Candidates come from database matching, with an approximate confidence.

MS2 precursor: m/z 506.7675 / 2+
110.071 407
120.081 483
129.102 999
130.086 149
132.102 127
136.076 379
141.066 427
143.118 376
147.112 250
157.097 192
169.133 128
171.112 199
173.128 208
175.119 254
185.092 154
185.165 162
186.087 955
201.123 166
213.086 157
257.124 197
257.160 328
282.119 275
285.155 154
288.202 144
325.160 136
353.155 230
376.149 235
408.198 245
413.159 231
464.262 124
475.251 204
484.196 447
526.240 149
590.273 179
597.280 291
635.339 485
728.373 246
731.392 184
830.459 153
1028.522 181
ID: GGAVAGSHMLL
Certainty: about even
Peaks accounted for: 186.087 [b3] | 110.071 [immonium H] | 257.160 [a4] | 728.373 [y7] | 285.155 [b4] | 132.102 [y1]

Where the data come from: organism=Drosophila melanogaster. The digestion used trypsin. Instrument: Q Exactive, HCD.